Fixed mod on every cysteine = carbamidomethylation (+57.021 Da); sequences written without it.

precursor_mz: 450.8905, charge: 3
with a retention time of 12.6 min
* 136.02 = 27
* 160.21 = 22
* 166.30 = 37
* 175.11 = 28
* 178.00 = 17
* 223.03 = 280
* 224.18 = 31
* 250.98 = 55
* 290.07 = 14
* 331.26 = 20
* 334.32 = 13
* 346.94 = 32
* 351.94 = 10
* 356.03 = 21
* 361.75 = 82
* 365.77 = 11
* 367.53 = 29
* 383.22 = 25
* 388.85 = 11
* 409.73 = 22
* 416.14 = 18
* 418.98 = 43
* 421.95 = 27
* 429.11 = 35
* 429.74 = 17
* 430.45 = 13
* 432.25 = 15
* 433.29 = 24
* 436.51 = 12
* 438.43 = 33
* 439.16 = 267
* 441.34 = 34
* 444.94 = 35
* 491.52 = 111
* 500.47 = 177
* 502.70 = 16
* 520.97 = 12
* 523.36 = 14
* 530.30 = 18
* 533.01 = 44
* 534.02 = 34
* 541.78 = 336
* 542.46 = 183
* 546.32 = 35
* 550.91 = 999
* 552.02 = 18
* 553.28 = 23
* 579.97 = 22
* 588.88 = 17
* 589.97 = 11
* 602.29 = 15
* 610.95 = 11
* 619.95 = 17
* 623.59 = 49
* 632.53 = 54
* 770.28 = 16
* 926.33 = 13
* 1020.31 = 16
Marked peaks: y1 at 175.11 | y2^2+ at 166.30 | y5^2+ at 383.22 | y6^2+ at 418.98 | y7^2+ at 500.47 | y8^2+ at 550.91 | y9^2+ at 632.53 | b2 at 250.98 | y6-H2O^2+ at 409.73 | y7-H2O^2+ at 491.52 | y8-H2O^2+ at 541.78 | y8-H2O^3+ at 361.75 | b9-H2O^2+ at 579.97 | a2 at 223.03 | immonium Y at 136.02
Likeliest peptide: SYTYAYRDRR [confident]
Elemental formula: C59H87N19O18
Theoretical neutral mass: 1349.6476 Da
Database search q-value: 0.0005
Protein match: Large ribosomal subunit protein bL20 (rplT, A0A2T5IQY7)
Organism: Trichococcus patagoniensis
Neutral mass: 1349.650 Da
Stretches of unproven order: Y6-D8

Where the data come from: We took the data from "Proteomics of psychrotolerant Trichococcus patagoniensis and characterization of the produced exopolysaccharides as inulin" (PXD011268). This one is from Trichococcus patagoniensis. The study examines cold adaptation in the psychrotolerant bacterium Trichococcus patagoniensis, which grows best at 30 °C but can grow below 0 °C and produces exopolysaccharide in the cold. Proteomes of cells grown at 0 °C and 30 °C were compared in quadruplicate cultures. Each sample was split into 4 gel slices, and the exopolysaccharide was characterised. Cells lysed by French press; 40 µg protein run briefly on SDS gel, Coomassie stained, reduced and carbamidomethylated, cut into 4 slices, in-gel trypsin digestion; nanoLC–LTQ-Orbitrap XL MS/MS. Sample details: strain: DSM 18806T; material: cells; treatment: growth at 30 °C; extract: French press lysate, in-gel tryptic digest; fraction: gel slice d. Proteolysis was carried out with trypsin. Note that fragmentation was by CID. The fragment scans are low resolution (about ±0.5 m/z).